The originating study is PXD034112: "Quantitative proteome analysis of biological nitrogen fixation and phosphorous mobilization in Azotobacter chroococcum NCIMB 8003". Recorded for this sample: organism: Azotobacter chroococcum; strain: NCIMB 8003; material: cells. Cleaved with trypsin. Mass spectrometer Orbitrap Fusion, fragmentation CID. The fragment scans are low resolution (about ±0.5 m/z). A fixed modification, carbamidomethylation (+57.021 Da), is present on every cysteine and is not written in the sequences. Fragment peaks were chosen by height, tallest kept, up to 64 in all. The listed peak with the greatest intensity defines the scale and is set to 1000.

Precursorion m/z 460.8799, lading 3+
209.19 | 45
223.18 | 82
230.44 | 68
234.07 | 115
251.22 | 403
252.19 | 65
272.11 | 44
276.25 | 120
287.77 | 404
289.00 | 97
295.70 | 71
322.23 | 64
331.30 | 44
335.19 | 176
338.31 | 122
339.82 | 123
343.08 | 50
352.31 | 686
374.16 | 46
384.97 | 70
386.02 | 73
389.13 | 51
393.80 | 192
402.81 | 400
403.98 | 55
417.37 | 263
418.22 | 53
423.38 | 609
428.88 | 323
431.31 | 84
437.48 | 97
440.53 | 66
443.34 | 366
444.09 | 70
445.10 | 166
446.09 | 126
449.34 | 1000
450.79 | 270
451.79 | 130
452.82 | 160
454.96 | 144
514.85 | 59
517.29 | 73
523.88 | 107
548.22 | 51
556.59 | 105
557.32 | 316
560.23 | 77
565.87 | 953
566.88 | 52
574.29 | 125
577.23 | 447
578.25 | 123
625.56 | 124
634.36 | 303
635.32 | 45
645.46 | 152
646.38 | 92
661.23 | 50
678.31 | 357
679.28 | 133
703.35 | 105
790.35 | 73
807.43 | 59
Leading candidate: LHAHDETNQCR (0.99)
Modifications: only the fixed ones | Calculated mass: 1379.6000 Da | Mass error: +12.9 ppm | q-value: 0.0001 | Observed mass: 1379.618 Da
Peak labels: y2 = 335.19 | y4 = 577.23 | y5 = 678.31 | y5(2+) = 339.82 | y6 = 807.43 | y9(2+) = 565.87 | y10(2+) = 634.36 | y10(3+) = 423.38 | b2 = 251.22 | b3 = 322.23 | b5 = 574.29 | b5(2+) = 287.77 | b6 = 703.35 | b6(2+) = 352.31 | b7(2+) = 402.81 | b9(2+) = 523.88 | y4-17 = 560.23 | y6-17 = 790.35 | y7-18(2+) = 452.82 | b7-18(2+) = 393.80 | b8-18(2+) = 450.79 | a2 = 223.18 | a4 = 431.31 | precursor-18(3+) = 454.96 | y4 iso1 = 578.25 | y5 iso1 = 679.28